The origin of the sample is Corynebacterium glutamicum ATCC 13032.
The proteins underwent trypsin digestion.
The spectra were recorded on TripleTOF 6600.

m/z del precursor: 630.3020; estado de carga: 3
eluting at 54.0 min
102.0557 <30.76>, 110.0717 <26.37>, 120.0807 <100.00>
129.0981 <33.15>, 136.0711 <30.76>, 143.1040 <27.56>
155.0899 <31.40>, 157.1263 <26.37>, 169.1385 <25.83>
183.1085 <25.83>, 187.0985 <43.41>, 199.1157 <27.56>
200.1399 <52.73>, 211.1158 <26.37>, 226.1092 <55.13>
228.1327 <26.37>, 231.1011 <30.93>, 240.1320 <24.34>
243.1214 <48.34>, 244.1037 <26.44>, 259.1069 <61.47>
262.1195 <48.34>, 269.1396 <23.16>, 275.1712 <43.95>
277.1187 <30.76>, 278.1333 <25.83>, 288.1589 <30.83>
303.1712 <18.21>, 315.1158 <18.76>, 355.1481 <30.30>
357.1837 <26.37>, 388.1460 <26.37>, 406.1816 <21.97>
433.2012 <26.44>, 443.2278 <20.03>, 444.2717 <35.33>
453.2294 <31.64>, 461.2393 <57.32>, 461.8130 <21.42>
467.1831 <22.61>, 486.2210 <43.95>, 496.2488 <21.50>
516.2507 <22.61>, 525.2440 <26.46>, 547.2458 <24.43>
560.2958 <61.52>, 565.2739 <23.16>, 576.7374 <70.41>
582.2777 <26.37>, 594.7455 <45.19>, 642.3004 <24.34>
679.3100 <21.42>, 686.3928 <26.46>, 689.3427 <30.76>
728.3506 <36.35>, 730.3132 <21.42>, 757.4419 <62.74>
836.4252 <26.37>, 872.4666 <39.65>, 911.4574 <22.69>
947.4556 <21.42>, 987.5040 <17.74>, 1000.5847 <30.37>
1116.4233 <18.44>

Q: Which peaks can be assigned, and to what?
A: 102.0557 [immonium E], 120.0807 [immonium F], 200.1399 [a2], 228.1327 [b2], 275.1712 [y3], 357.1837 [b3], 443.2278 [y5-H2O], 461.2393 [y5], 486.2210 [b4], 560.2958 [y6], 689.3427 [y7], 836.4252 [y8], 947.4556 [y9-H2O]

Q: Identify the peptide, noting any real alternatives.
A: NLEENQPVEFEVGEGAK
Probability: 0.99

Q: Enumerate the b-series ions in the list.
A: b2, b3 and b4.

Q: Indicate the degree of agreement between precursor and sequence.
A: Against the calculated m/z of 630.3023, the error is -0.5 ppm.

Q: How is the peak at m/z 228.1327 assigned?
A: The ion b2 gives the peak at m/z 228.1327; it corresponds to the first 2 residues (NL), charge 1+.